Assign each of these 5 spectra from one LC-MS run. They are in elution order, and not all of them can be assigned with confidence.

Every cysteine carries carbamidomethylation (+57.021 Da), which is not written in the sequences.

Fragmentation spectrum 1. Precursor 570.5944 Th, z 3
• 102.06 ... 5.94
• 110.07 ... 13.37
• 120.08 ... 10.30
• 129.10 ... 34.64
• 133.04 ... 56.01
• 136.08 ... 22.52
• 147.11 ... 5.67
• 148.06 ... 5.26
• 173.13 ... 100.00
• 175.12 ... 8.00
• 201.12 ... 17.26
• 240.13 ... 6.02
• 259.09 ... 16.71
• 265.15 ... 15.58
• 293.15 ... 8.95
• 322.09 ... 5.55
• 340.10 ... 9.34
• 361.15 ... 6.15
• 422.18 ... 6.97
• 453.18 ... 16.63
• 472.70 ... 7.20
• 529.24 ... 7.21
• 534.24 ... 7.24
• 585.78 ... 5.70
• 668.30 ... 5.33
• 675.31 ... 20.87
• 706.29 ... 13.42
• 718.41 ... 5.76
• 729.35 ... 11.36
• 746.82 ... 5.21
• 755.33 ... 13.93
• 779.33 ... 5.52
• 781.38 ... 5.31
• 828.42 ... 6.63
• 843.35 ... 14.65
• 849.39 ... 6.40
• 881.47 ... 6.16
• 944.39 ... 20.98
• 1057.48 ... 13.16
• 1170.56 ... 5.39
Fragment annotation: no ion series assigned
Proposed peptide: unassigned

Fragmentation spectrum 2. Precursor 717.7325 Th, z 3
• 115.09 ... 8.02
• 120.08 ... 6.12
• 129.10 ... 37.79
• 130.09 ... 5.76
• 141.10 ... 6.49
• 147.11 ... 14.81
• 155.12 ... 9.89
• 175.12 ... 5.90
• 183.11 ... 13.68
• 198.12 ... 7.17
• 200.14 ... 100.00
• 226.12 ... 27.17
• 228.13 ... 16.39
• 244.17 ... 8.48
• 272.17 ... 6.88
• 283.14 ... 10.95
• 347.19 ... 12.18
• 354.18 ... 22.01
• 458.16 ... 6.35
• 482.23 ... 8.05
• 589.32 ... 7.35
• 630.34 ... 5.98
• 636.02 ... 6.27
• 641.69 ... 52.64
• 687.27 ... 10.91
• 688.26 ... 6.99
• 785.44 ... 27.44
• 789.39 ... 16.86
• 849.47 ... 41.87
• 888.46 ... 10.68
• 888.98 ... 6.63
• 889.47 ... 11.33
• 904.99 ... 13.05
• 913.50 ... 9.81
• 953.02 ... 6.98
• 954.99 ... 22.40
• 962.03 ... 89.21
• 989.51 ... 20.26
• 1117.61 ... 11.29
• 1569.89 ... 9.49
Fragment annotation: 147.11 y1+; 347.19 y3+; 589.32 y5+; 789.39 y7+; 888.46 y8+; 989.51 y9+; 1117.61 y10+; 1569.89 y14+; 785.44 y14++; 849.47 y16++; 913.50 y17++; 962.03 y18++; 641.69 y18+++; 228.13 b2+; 129.10 y1-H2O+; 130.09 y1-NH3+; 904.99 y17-NH3++; 953.02 y18-H2O++; 200.14 a2+; 198.12 int PQ-CO; 226.12 int PQ; 283.14 int PQG; 354.18 int PQGA; 889.47 y8+ 13C
Proposed peptide: NIPQGAPVKQKTVAELEAEK selected as M+1
Match confidence: very strong, 99%
Also possible: nothing close
Elemental formula: C94H160N26O31

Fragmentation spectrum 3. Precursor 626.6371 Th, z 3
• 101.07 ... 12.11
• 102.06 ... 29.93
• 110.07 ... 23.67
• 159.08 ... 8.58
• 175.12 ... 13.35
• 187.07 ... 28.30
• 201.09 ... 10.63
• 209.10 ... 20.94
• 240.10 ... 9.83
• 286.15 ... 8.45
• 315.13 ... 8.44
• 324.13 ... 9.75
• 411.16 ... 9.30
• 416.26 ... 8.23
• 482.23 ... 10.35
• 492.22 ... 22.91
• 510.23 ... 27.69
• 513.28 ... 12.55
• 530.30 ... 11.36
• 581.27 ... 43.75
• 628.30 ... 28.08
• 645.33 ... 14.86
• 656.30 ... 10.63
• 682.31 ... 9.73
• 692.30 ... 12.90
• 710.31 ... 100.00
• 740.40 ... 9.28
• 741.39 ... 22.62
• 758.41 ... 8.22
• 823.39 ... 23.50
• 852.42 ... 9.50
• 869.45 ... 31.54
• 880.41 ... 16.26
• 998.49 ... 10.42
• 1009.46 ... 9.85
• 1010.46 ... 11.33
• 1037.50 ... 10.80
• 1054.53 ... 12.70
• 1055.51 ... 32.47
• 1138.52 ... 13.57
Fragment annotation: no ion series assigned
Proposed peptide: not identified

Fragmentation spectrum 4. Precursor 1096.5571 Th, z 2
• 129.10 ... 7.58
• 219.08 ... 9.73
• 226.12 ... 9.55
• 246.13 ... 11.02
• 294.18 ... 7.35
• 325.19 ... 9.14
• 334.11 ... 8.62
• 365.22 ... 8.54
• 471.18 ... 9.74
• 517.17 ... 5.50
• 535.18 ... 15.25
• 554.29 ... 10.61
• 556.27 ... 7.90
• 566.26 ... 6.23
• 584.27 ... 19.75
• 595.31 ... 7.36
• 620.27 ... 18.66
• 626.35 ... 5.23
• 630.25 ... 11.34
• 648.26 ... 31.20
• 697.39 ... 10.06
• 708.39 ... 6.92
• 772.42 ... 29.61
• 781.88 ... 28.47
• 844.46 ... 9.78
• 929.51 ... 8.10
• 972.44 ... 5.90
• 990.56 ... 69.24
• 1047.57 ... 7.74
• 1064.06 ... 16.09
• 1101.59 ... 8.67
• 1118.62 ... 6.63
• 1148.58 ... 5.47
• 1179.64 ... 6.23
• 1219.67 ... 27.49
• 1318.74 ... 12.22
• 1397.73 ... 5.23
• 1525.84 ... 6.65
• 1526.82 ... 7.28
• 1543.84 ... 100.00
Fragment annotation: 294.18 y2+; 365.22 y3+; 595.31 y5+; 708.39 y6+; 990.56 y9+; 1118.62 y10+; 1219.67 y11+; 1318.74 y12+; 1543.84 y14+; 772.42 y14++; 929.51 y18++; 219.08 b2+; 334.11 b3+; 535.18 b6+; 648.26 b7+; 972.44 b10+; 129.10 y1-H2O+; 1101.59 y10-NH3+; 1525.84 y14-H2O+; 1526.82 y14-NH3+; 471.18 b6-CH4SO+; 517.17 b6-H2O+; 584.27 b7-CH4SO+; 630.25 b7-H2O+; 620.27 a7+; 1064.06 parent-CH4SO++; 226.12 int PQ; 325.19 int PQV; 554.29 int PQVTQ; 626.35 int PGKLTE
Proposed peptide: M[+15.9949]ADSGGLPQVTQPGKLTEAFK selected as M+1
Match confidence: very strong, 99%
Also possible: nothing close
Elemental formula: C95H155N25O32S

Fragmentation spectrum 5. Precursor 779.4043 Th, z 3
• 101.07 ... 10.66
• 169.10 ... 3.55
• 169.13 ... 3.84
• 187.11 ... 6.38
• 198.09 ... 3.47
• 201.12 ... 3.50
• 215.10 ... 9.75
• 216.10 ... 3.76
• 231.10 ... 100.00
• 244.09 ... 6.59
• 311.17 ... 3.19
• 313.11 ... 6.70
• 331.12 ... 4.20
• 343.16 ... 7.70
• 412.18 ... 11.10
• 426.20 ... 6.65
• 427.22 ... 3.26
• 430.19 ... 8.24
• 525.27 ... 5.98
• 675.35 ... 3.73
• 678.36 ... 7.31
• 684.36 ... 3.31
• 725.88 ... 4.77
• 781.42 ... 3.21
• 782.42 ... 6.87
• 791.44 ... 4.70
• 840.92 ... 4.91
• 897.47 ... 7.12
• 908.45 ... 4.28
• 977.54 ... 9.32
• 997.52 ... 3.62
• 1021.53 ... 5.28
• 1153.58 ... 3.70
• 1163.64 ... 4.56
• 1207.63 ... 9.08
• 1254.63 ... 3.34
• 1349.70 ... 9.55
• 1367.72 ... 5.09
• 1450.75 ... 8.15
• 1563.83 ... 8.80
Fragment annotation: 231.10 y2+; 427.22 y4+; 908.45 y8+; 1021.53 y9+; 1207.63 y11+; 840.92 y16++; 897.47 y17++; 997.52 y19++; 215.10 b2+; 343.16 b3+; 430.19 b4+; 412.18 b4-H2O+; 525.27 b5-H2O+; 187.11 a2+; 198.09 int QS-H2O; 201.12 int SI; 216.10 int QS; 244.09 int DQ; 313.11 int DQS-H2O; 331.12 int DQS; 101.07 Q immonium
Proposed peptide: VDQSILTGESVSVIKHTDPVPD
Match confidence: strong, 85%
Also possible: nothing close
Elemental formula: C101H166N26O37; Error: +0.1 ppm

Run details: Origin (species): Homo sapiens. The sample: material: right atrium biopsy; clinical group: mitral valve regurgitation; fraction: 2. enzyme=trypsin. MS instrument: Q Exactive | fragmentation: HCD.